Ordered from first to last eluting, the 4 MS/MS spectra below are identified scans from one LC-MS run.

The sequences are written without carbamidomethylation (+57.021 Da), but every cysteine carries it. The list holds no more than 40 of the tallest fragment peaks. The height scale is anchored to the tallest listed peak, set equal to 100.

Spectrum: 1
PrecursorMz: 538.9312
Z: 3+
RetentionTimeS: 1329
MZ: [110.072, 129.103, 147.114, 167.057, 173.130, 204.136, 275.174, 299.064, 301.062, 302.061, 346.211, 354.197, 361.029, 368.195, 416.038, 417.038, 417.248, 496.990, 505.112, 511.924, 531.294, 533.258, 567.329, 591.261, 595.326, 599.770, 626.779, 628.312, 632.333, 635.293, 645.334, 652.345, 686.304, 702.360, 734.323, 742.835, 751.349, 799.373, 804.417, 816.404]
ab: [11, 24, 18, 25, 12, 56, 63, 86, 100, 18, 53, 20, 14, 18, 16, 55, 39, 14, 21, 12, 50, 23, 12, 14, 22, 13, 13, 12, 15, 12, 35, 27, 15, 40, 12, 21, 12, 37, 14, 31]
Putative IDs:
- LSTHGVGM[+15.9949]NGNNAAAGK (confidence 0.99)
Monoisotopic mass: 1613.7580 Da
Share of listed intensity explained: 59%
Source protein: AN1-type zinc finger protein 4 (ZFAND4, Q86XD8)
Position in protein: 624-640
Protein's organism: Homo sapiens
Measured neutral mass: 1613.772 Da
Labelled peaks: 110.072 immonium H, 129.103 y1-H2O, 147.114 y1, 173.130 a2, 204.136 y2, 275.174 y3, 346.211 y4, 417.248 y5, 531.294 y6, 533.258 parent-NH3+++, 567.329 a6, 591.261 b12-NH3++, 595.326 b6, 599.770 b12++, 626.779 b13-NH3++, 628.312 y7-NH3, 635.293 b13++, 645.334 y7, 652.345 b7, 702.360 y8, 742.835 y16-NH3++, 751.349 y16++, 799.373 b8, 816.404 y9

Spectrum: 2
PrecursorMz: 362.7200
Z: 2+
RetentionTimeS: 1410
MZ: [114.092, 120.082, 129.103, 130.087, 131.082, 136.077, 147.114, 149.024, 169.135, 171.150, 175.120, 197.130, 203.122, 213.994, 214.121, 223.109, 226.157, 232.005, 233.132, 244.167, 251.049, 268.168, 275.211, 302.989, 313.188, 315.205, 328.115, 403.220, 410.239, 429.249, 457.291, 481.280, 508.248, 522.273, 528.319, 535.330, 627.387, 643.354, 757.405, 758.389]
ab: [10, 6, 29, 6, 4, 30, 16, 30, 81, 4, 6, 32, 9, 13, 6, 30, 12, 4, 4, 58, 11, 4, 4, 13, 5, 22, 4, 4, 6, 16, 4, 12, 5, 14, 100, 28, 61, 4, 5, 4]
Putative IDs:
- PVVNAPK (confidence 0.90)
Monoisotopic mass: 723.4279 Da
Share of listed intensity explained: 65%
Source protein: AN1-type zinc finger protein 4 (ZFAND4, Q86XD8)
Position in protein: 717-723
Protein's organism: Homo sapiens
Measured neutral mass: 723.425 Da
Labelled peaks: 129.103 y1-H2O, 130.087 y1-NH3, 147.114 y1, 169.135 a2, 197.130 b2, 214.121 internal VN, 226.157 y2-H2O, 244.167 y2, 313.188 internal VVN, 315.205 y3, 410.239 b4, 429.249 y4, 481.280 b5, 528.319 y5, 627.387 y6

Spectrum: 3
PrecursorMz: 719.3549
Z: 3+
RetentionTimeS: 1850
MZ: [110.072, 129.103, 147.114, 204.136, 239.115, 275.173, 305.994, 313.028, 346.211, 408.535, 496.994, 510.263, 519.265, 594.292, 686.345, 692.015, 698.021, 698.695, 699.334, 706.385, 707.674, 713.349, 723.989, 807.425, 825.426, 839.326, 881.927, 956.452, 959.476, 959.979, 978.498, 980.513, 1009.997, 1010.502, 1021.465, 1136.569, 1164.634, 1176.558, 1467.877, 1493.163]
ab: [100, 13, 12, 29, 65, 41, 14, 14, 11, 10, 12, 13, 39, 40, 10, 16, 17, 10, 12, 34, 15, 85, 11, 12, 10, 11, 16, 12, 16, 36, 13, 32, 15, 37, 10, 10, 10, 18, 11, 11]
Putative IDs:
- HTGVFLSTHGVGM[+15.9949]NGNNAAAGK (confidence 0.90)
Monoisotopic mass: 2155.0229 Da
Share of listed intensity explained: 58%
Source protein: AN1-type zinc finger protein 4 (ZFAND4, Q86XD8)
Position in protein: 619-640
Protein's organism: Homo sapiens
Measured neutral mass: 2155.043 Da
Labelled peaks: 110.072 immonium H, 129.103 y1-H2O, 147.114 y1, 204.136 y2, 239.115 b2, 275.173 y3, 346.211 y4, 510.263 b10-H2O++, 519.265 b10++, 698.021 parent-CH4SO+++, 713.349 parent-H2O+++, 825.426 b8-H2O, 959.476 y20++, 959.979 y20++ M+1, 1009.997 y21++, 1176.558 y13

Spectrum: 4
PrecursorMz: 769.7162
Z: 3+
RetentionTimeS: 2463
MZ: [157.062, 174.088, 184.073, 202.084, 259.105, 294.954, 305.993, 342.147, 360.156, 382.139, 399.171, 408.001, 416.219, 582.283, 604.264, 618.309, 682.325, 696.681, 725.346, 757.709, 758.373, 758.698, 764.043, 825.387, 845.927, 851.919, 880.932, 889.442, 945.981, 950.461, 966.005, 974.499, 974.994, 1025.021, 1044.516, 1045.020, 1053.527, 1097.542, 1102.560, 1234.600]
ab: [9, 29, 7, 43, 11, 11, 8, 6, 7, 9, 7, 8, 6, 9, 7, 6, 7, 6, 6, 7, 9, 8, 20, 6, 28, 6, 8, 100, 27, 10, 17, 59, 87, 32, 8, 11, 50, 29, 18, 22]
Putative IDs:
- NSGTGLSTNLQHFQEENFRK (confidence 0.90)
Monoisotopic mass: 2306.1040 Da
Share of listed intensity explained: 79%
Source protein: AN1-type zinc finger protein 4 (ZFAND4, Q86XD8)
Position in protein: 593-612
Protein's organism: Homo sapiens
Measured neutral mass: 2306.127 Da
Labelled peaks: 174.088 a2, 184.073 b2-H2O, 202.084 b2, 259.105 b3, 342.147 b4-H2O, 360.156 b4, 399.171 b5-H2O, 416.219 internal LSTN, 764.043 parent-NH3+++, 845.927 y13++, 880.932 y14-NH3++, 889.442 y14++, 945.981 y15++, 950.461 y7, 974.499 y16++, 974.994 y16++ M+1, 1025.021 y17++, 1044.516 y18-H2O++, 1045.020 y18-NH3++, 1053.527 y18++, 1097.542 y8, 1234.600 y9

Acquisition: The specimen is from Homo sapiens. Fragmentation was done with HCD.